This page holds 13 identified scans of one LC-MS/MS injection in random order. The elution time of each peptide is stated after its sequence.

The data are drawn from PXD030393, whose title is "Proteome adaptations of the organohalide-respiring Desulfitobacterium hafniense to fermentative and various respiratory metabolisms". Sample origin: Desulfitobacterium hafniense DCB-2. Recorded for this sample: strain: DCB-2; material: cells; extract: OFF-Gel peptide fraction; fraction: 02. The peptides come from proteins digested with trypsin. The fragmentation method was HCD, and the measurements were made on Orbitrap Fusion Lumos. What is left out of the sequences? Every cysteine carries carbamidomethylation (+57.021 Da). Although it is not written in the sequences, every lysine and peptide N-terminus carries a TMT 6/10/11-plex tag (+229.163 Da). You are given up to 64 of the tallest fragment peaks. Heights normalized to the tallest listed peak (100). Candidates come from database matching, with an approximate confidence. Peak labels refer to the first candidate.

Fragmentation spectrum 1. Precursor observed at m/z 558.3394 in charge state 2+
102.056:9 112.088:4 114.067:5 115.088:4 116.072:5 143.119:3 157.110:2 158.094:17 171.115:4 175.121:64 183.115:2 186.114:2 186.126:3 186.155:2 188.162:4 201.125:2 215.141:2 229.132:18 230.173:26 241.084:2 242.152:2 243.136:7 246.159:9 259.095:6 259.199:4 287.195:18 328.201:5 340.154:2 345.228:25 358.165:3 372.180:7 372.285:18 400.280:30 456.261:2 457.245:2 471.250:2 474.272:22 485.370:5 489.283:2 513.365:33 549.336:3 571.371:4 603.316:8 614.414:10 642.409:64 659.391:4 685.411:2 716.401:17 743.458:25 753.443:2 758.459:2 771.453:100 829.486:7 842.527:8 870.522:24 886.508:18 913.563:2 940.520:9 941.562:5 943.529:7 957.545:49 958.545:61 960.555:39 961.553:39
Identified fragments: imm E = 102.056, imm R-NH3 = 112.088, int. VA-CO = 143.119, y1-H2O = 157.110, y1-NH3 = 158.094, int. VA = 171.115, y1 = 175.121, int. LE-CO = 215.141, y2-NH3 = 229.132, cleaved tag = 230.173, int. EE-H2O = 241.084, int. LE = 243.136, y2 = 246.159, int. EE = 259.095, a1 = 259.199, b1 = 287.195, y3-NH3 = 328.201, int. EEV-H2O = 340.154, y3 = 345.228, int. EEV = 358.165, int. LEE = 372.180, a2 = 372.285, b2 = 400.280, y4-H2O = 456.261, y4-NH3 = 457.245, int. LEEV = 471.250, y4 = 474.272, a3 = 485.370, b3 = 513.365, precursor-H2O(2+) = 549.336, y5 = 603.316, a4 = 614.414, b4 = 642.409, y6 = 716.401, a5 = 743.458, b5-H2O = 753.443, b5 = 771.453, y7 = 829.486, a6 = 842.527, b6 = 870.522, a7 = 913.563, b7 = 941.562
Assignment: GILEEVAR
ID confidence: 0.99
Eluted at 82.0 min

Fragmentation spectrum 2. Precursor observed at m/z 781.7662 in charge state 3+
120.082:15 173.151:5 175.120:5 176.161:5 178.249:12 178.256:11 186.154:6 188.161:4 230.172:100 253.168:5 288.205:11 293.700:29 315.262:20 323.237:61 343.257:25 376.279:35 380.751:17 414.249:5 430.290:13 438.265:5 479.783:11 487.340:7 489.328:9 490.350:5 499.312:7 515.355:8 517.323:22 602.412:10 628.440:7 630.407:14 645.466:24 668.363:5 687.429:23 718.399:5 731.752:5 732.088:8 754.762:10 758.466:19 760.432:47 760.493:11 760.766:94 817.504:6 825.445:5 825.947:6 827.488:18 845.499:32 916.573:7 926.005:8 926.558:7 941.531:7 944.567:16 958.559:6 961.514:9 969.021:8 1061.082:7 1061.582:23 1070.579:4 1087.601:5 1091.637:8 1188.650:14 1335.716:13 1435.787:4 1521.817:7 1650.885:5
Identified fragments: imm F = 120.082, cleaved tag = 230.172, a1 = 315.262, y3(2+) = 323.237, b1 = 343.257, y1 = 376.279, y4(2+) = 380.751, b2 = 430.290, y5(2+) = 438.265, a3 = 489.328, b3-H2O = 499.312, y2-NH3 = 515.355, b3 = 517.323, a4 = 602.412, y3-NH3 = 628.440, b4 = 630.407, y3 = 645.466, b5 = 687.429, b6 = 758.466, precursor-CH4SO(3+) = 760.432, y4 = 760.493, precursor-CH4SO(3+)+i = 760.766, a7 = 817.504, b7-H2O = 827.488, b7 = 845.499, a8 = 916.573, b8-H2O = 926.558, b8 = 944.567, y6-CH4SO = 958.559, y7-CH4SO = 1087.601, b9 = 1091.637, y8-CH4SO = 1188.650, y9-CH4SO = 1335.716, y11-CH4SO = 1521.817
Assignment: LSSLGASVFTEM[Oxidation]DDLRK
ID confidence: 0.99
Eluted at 97.5 min

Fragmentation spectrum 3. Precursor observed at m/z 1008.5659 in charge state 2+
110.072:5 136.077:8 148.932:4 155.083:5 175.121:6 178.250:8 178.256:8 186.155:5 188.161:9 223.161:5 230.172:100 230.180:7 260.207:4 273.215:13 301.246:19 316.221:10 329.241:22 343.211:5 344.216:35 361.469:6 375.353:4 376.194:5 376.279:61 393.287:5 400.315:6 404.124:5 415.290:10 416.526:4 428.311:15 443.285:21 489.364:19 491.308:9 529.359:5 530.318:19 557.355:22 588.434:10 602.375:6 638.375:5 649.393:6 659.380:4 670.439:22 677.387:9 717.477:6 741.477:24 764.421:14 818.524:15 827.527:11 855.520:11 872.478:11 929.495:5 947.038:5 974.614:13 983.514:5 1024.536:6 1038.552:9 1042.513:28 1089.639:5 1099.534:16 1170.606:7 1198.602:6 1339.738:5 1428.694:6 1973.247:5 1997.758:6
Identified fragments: imm Y = 136.077, cleaved tag = 230.172, a1 = 316.221, b1 = 344.216, y1 = 376.279, a2 = 415.290, b2 = 443.285, y2 = 489.364, b3 = 530.318, y3 = 588.434, a4 = 649.393, b4-H2O = 659.380, b4 = 677.387, y4 = 717.477, b5 = 764.421, y5 = 818.524, y7 = 974.614, b7 = 1042.513, y8 = 1089.639, b8 = 1099.534, a9 = 1170.606, b9 = 1198.602, y10 = 1339.738, b11 = 1428.694
Assignment: NVSFSYDGVTEVLK
ID confidence: 0.99
Eluted at 102.9 min

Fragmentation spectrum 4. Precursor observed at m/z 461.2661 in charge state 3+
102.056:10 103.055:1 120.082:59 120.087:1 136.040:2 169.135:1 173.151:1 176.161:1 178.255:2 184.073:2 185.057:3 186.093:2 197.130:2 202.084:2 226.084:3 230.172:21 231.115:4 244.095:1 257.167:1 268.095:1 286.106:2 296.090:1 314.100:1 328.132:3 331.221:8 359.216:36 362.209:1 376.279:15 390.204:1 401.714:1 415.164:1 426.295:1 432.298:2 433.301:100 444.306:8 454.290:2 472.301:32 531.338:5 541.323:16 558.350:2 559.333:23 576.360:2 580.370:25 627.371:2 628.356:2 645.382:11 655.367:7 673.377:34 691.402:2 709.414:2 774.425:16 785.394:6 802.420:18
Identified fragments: imm E = 102.056, imm F = 120.082, int. SN-H2O = 184.073, int. SN = 202.084, int. NE-H2O = 226.084, cleaved tag = 230.172, int. NE = 244.095, a1 = 331.221, b1 = 359.216, y1 = 376.279, y2 = 433.301, a2 = 444.306, b2-H2O = 454.290, b2 = 472.301, a3 = 531.338, b3-H2O = 541.323, b3 = 559.333, y3 = 580.370, a4 = 645.382, b4-H2O = 655.367, b4 = 673.377, y4-H2O = 691.402, y4 = 709.414, a5 = 774.425, b5-NH3 = 785.394, b5 = 802.420
Assignment: ELSNEFGK
ID confidence: 0.99
Eluted at 76.6 min

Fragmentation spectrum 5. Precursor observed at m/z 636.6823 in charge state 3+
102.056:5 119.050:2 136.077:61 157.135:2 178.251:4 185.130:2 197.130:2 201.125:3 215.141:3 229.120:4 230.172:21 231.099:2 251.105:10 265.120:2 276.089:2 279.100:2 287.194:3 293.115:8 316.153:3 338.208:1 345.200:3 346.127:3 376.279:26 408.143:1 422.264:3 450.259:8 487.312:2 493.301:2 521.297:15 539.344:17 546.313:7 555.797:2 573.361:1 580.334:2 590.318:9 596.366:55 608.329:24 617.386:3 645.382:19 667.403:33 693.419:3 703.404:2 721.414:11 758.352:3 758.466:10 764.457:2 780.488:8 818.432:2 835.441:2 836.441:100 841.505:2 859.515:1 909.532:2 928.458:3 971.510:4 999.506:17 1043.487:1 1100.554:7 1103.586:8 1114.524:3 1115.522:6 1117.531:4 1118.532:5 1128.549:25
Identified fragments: imm E = 102.056, imm Y = 136.077, int. LA-CO = 157.135, int. LA = 185.130, int. SL = 201.125, int. LD = 229.120, cleaved tag = 230.172, int. DY-CO = 251.105, int. YE-CO = 265.120, int. DY = 279.100, b1 = 287.194, int. YE = 293.115, int. SLD = 316.153, y1 = 376.279, int. DYE = 408.143, a2 = 422.264, b2 = 450.259, a3 = 493.301, b3 = 521.297, y2 = 539.344, a4 = 580.334, b4-H2O = 590.318, y3 = 596.366, b4 = 608.329, y4 = 667.403, a5 = 693.419, b5-H2O = 703.404, b5 = 721.414, y5 = 780.488, b6-H2O = 818.432, b6 = 836.441, y6 = 909.532, a7 = 971.510, b7 = 999.506, a8 = 1100.554, b8 = 1128.549
Assignment: GYASLDYELAGYK
ID confidence: 0.99
Eluted at 96.2 min

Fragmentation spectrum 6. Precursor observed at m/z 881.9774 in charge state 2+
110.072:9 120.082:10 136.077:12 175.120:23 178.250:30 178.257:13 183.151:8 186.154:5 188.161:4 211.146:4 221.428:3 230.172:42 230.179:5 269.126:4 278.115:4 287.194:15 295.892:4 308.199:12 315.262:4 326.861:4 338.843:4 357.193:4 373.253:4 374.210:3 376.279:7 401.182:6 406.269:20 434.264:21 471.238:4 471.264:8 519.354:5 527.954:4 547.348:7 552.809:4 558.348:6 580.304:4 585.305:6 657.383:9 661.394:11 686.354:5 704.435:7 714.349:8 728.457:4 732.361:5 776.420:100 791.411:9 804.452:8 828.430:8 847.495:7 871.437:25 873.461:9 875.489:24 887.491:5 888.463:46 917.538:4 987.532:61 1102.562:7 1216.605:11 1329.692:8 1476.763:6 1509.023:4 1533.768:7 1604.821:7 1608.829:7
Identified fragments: imm F = 120.082, imm Y = 136.077, y1 = 175.120, int. PI-CO = 183.151, int. PI = 211.146, cleaved tag = 230.172, int. YN = 278.115, b1 = 287.194, int. PPI = 308.199, int. PIY = 374.210, y3-NH3 = 401.182, a2 = 406.269, b2 = 434.264, int. PPIY = 471.264, a3 = 519.354, b3 = 547.348, int. PPIYN = 585.305, b4 = 661.394, int. PPIYNE = 714.349, b5 = 776.420, y6 = 791.411, a6 = 847.495, y7-NH3 = 871.437, precursor-NH3(2+) = 873.461, b6 = 875.489, y7 = 888.463, y8 = 987.532, y9 = 1102.562, y10 = 1216.605, y11 = 1329.692, y12 = 1476.763
Assignment: GFLNDVPPIYNER
ID confidence: 0.99
Eluted at 99.9 min

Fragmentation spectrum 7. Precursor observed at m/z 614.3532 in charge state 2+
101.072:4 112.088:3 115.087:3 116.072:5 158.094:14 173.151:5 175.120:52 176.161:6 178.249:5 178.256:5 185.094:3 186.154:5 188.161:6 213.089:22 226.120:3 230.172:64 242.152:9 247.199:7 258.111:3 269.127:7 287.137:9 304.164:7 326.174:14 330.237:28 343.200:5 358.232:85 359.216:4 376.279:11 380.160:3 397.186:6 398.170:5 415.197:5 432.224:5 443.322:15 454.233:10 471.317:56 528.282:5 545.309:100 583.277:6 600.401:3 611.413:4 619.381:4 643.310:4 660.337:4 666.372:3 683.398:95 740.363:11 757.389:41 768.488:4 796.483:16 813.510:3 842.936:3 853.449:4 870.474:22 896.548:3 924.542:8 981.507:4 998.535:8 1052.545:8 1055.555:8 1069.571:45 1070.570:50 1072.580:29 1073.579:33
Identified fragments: imm Q = 101.072, imm R-NH3 = 112.088, y1-NH3 = 158.094, y1 = 175.120, int. PD-CO = 185.094, int. PD = 213.089, cleaved tag = 230.172, int. LQ = 242.152, int. QE = 258.111, y2-NH3 = 287.137, y2 = 304.164, int. LPD = 326.174, a1 = 330.237, b1 = 358.232, y3-NH3 = 415.197, y3 = 432.224, a2 = 443.322, int. PDLQ = 454.233, b2 = 471.317, y4-NH3 = 528.282, y4 = 545.309, int. PDLQE = 583.277, y5-NH3 = 643.310, y5 = 660.337, b4-NH3 = 666.372, b4 = 683.398, y6-NH3 = 740.363, y6 = 757.389, a5 = 768.488, b5 = 796.483, y7-NH3 = 853.449, y7 = 870.474, a6 = 896.548, b6 = 924.542
Assignment: QLPDLQER
ID confidence: 0.99
Eluted at 72.7 min

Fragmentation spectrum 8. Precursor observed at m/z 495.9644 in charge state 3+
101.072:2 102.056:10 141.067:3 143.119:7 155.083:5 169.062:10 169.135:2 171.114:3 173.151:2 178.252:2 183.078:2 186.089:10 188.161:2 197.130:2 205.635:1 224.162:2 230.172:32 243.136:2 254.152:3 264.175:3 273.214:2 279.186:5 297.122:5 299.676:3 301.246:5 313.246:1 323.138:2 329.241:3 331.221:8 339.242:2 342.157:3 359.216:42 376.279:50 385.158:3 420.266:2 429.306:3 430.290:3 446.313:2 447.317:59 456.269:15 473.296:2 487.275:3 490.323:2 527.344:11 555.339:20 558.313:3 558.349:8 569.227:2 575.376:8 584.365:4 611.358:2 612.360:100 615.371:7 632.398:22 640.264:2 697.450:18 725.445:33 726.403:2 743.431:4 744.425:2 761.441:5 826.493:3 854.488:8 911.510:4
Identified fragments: imm Q = 101.072, imm E = 102.056, int. GL-CO = 143.119, int. PV-CO = 169.135, int. GL = 171.114, int. GQ = 186.089, int. PV = 197.130, y2(2+) = 224.162, cleaved tag = 230.172, int. LE = 243.136, int. PVG = 254.152, a1 = 331.221, b1 = 359.216, y1 = 376.279, y2-H2O = 429.306, y2-NH3 = 430.290, y2 = 447.317, b2 = 456.269, a3 = 527.344, b3 = 555.339, y3-NH3 = 558.349, y3 = 575.376, a4 = 584.365, b4 = 612.360, y4-NH3 = 615.371, y4 = 632.398, a5 = 697.450, b5 = 725.445, y5-H2O = 743.431, y5 = 761.441, a6 = 826.493, b6 = 854.488, b7 = 911.510
Assignment: EPVGLEGQAK
ID confidence: 0.99
Eluted at 69.4 min

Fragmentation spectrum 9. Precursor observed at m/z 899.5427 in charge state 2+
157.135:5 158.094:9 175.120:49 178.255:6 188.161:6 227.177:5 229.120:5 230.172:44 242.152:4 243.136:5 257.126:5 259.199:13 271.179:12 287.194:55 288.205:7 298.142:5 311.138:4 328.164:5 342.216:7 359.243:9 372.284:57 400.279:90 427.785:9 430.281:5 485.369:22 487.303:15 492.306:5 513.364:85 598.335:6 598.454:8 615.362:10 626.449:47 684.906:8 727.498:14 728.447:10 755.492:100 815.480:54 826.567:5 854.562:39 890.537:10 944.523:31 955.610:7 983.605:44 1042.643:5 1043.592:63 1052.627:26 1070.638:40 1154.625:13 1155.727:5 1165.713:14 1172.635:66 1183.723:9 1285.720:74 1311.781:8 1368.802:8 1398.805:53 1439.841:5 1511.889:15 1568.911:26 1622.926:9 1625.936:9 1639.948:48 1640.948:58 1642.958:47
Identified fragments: y1-NH3 = 158.094, y1 = 175.120, int. LL = 227.177, int. EV = 229.120, cleaved tag = 230.172, int. LQ = 242.152, int. LE = 243.136, int. QGA = 257.126, a1 = 259.199, y2-NH3 = 271.179, b1 = 287.194, y2 = 288.205, int. QGAA = 328.164, y3-NH3 = 342.216, y3 = 359.243, a2 = 372.284, b2 = 400.279, y4 = 430.281, a3 = 485.369, y5 = 487.303, b3 = 513.364, y6-NH3 = 598.335, a4 = 598.454, y6 = 615.362, b4 = 626.449, a5 = 727.498, y7 = 728.447, b5 = 755.492, y8 = 815.480, a6 = 826.567, b6 = 854.562, precursor-H2O(2+) = 890.537, y9 = 944.523, a7 = 955.610, b7 = 983.605, a8 = 1042.643, y10 = 1043.592, b8-H2O = 1052.627, b8 = 1070.638, y11-H2O = 1154.625, a9 = 1155.727, b9-H2O = 1165.713, y11 = 1172.635, b9 = 1183.723, y12 = 1285.720, b10 = 1311.781, b11 = 1368.802, y13 = 1398.805, b12 = 1439.841, y14 = 1511.889
Assignment: GLLLEVESLQGAAIR
ID confidence: 0.99
Eluted at 116.0 min

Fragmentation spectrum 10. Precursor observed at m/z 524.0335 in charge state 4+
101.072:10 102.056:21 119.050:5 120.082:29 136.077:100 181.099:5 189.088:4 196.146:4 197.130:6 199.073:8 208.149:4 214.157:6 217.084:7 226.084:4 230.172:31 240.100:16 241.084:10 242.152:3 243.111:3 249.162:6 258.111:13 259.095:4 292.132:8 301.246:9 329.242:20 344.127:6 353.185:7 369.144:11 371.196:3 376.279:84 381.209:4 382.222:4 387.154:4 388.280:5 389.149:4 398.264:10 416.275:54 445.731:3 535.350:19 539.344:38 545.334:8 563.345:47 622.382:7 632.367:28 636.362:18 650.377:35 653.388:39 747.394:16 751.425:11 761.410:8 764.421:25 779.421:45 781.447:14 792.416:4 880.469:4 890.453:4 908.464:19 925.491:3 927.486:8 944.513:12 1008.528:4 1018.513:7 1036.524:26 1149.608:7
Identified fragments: imm Q = 101.072, imm E = 102.056, imm F = 120.082, imm Y = 136.077, int. SE-CO = 189.088, int. SE-H2O = 199.073, int. QL-CO = 214.157, int. SE = 217.084, cleaved tag = 230.172, int. EQ-H2O = 240.100, int. EE-H2O = 241.084, int. QL = 242.152, int. QN = 243.111, int. EQ = 258.111, int. EE = 259.095, int. YQ = 292.132, a1 = 301.246, b1 = 329.242, int. EQL-H2O = 353.185, int. EEQ-H2O = 369.144, int. EQL = 371.196, y1 = 376.279, int. EEQ = 387.154, a2 = 388.280, b2-H2O = 398.264, b2 = 416.275, a3 = 535.350, y2 = 539.344, b3-H2O = 545.334, b3 = 563.345, a4 = 622.382, b4-H2O = 632.367, y3-NH3 = 636.362, b4 = 650.377, y3 = 653.388, a5 = 751.425, b5-H2O = 761.410, y4-NH3 = 764.421, b5 = 779.421, y4 = 781.447, a6 = 880.469, b6-H2O = 890.453, b6 = 908.464, y5-NH3 = 927.486, y5 = 944.513, a7 = 1008.528, b7-H2O = 1018.513, b7 = 1036.524, b8 = 1149.608
Assignment: VSFSEEQLYQNYK
ID confidence: 0.99
Eluted at 91.7 min

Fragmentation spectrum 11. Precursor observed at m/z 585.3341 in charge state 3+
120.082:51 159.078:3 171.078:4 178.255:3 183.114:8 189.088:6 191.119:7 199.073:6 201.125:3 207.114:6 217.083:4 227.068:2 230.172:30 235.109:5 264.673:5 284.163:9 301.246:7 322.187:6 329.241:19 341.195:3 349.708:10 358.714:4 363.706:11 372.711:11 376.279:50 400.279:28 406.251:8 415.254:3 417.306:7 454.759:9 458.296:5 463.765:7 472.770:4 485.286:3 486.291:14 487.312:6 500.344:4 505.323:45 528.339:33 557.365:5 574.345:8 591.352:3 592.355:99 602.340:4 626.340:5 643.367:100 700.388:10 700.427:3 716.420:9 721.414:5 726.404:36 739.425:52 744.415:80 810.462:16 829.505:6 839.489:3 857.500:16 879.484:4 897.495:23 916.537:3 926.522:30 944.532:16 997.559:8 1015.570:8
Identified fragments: imm F = 120.082, int. SA = 159.078, int. LS-H2O = 183.114, int. DT-CO = 189.088, int. DT-H2O = 199.073, int. LS = 201.125, int. FS-CO = 207.114, int. DT = 217.083, cleaved tag = 230.172, int. FS = 235.109, a1 = 301.246, b1 = 329.241, y1 = 376.279, b2 = 400.279, y2-H2O = 487.312, a3 = 500.344, y2 = 505.323, b3 = 528.339, y3-H2O = 574.345, y3 = 592.355, b4-NH3 = 626.340, b4 = 643.367, a5 = 716.420, y4-H2O = 721.414, b5-H2O = 726.404, y4 = 739.425, b5 = 744.415, y5 = 810.462, a6 = 829.505, b6-H2O = 839.489, b6 = 857.500, y6-H2O = 879.484, y6 = 897.495, a7 = 916.537, b7-H2O = 926.522, b7 = 944.532, b8-H2O = 997.559, b8 = 1015.570
Assignment: VAQDTLSAFSEK
ID confidence: 0.99
Eluted at 91.8 min

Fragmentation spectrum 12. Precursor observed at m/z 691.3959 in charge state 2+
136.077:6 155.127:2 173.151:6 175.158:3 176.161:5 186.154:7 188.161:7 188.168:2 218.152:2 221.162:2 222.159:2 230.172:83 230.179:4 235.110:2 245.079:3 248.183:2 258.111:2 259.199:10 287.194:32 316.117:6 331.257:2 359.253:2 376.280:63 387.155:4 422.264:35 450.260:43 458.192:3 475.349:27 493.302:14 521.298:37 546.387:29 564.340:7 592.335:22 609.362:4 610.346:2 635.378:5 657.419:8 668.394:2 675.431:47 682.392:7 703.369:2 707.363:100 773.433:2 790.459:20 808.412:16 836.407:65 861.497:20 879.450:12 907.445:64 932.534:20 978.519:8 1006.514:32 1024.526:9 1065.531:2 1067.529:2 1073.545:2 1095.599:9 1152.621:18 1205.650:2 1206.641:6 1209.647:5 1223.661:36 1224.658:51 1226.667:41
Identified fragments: imm Y = 136.077, cleaved tag = 230.172, int. YA = 235.110, int. DE = 245.079, int. AAD = 258.111, a1 = 259.199, b1 = 287.194, int. ADE = 316.117, y1-NH3 = 359.253, y1 = 376.280, int. AADE = 387.155, a2 = 422.264, b2 = 450.260, y2 = 475.349, a3 = 493.302, b3 = 521.298, y3 = 546.387, a4 = 564.340, b4 = 592.335, y4-H2O = 657.419, y4 = 675.431, precursor-H2O(2+) = 682.392, b5 = 707.363, y5-NH3 = 773.433, y5 = 790.459, a6 = 808.412, b6 = 836.407, y6 = 861.497, a7 = 879.450, b7 = 907.445, y7 = 932.534, a8 = 978.519, b8 = 1006.514, y8 = 1095.599
Assignment: GYAADEAVK
ID confidence: 0.99
Eluted at 64.9 min

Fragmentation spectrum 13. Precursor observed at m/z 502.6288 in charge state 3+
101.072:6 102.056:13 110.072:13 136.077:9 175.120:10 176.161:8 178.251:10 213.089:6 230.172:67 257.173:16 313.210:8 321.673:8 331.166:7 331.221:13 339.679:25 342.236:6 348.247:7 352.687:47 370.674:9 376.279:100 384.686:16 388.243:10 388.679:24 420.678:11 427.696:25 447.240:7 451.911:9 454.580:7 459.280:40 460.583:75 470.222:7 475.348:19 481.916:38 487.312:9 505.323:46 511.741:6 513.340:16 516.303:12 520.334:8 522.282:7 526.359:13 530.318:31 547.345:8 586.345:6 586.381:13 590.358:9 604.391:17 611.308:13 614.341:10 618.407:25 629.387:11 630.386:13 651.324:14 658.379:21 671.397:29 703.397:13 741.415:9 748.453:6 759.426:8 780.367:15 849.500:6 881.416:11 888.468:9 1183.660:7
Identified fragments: imm Q = 101.072, imm E = 102.056, cleaved tag = 230.172, b1 = 331.221, y1 = 376.279, b2 = 459.280, y2-H2O = 487.312, y2 = 505.323, b3 = 530.318, y3 = 618.407, a4 = 630.386, b4 = 658.379, b5-H2O = 741.415, b5 = 759.426, b6 = 888.468
Assignment: TQAQTELEK
ID confidence: 0.99
Eluted at 63.3 min